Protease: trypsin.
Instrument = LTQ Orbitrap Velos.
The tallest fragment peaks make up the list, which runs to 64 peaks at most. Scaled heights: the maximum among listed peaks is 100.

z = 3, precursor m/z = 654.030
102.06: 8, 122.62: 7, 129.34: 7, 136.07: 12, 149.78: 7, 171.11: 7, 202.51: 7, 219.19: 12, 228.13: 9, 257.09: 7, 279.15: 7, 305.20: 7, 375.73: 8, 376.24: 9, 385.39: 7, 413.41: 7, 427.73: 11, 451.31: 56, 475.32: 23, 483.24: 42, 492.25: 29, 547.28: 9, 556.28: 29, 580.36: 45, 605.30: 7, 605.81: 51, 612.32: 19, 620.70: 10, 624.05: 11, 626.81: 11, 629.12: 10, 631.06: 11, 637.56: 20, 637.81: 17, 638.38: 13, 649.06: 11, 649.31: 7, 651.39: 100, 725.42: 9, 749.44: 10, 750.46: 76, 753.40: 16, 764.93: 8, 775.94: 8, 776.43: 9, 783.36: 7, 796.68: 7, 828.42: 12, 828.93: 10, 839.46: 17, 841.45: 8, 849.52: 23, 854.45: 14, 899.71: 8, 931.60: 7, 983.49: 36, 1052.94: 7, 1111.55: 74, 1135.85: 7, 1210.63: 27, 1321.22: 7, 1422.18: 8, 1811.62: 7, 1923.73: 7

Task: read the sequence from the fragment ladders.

Precursor at m/z 654.030 and 3+, hence neutral mass 1959.068 Da.

With water plus a proton (19.018) as the starting point, the y ladder from the C-terminus reads:
y1 451.31: +432.29 = K(+304.21)
y2 580.36: +129.05 = E
y3 651.39: +71.03 = A
y4 750.46: +99.07 = V
y5 849.52: +99.06 = V
Gap between the last y ion and the whole peptide (MH+): 1110.56 = an unread stretch

b ladder, read from the N-terminal end, beginning with a proton (1.007):
b2 475.32: +474.31 = a gap consistent with A + V, or G + L/I, after taking off the terminal +304.21
b3 638.38: +163.06 = Y
b4 753.40: +115.02 = D
b5 854.45: +101.05 = T
b6 983.49: +129.04 = E
b7 1111.55: +128.06 = Q

Partial sequence: <474.31>YDTEQVVAEK[iTRAQ8plex].

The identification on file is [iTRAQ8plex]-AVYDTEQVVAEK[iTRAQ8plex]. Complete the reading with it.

The gap of 474.31 is [iTRAQ8plex]-AV, calculated 474.311.
Total: 1959.077 Da calculated, 1959.068 Da from the precursor.

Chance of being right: 0.99
Peak annotations:
- y3, 651.39
- y4, 750.46
- b7, 1111.55
- y1, 451.31
- y2, 580.36
- b6, 983.49
- b2, 475.32
- y5, 849.52
- b4, 753.40
- b5, 854.45
- b3, 638.38
- imm Y, 136.07
- internal QV, 228.13
- imm E, 102.06
- y4^2, 375.73